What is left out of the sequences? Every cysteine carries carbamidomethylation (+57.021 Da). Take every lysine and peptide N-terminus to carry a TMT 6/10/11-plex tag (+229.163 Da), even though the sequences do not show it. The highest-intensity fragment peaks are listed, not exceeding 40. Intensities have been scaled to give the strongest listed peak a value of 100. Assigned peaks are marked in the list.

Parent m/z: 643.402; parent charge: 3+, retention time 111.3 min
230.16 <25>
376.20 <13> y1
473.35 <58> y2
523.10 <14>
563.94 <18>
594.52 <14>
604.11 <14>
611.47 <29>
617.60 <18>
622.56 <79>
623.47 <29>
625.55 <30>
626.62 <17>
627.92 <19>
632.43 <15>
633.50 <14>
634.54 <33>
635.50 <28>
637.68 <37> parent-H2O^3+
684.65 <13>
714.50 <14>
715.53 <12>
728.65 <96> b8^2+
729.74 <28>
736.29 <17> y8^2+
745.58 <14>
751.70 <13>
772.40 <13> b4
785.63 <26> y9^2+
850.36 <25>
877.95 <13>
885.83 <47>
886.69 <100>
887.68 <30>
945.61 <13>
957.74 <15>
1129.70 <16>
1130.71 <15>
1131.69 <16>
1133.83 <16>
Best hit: EVWQVNLKPK (99%)
Modifications: only the fixed ones; Elemental formula: C82[13C]12H153N18[15N]3O21; Calculated mass: 1927.1864 Da; Intensity explained: 25%; Cleavages seen: 5 of 9; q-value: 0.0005; Protein: Insulin receptor substrate 2 (IRS2, Q9Y4H2); Position in protein: 196-205; Species: Homo sapiens

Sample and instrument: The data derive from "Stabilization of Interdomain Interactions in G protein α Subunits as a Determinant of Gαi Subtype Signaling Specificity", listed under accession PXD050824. Material from Homo sapiens was analysed. Proximity-labeling proteomics compared the interaction partners of the closely related G protein subunits Gαi1 and Gαi2 to explain why Gαi1 engages targets such as PDZ-RhoGEF more strongly. Labeled proteins were digested on bead, multiplexed with TMT 11-plex and fractionated, so each run mixes all conditions. The protease used was trypsin. The mass spectrometer used was Orbitrap Fusion, with CID as the fragmentation method. Fragment tolerance: 0.5 m/z.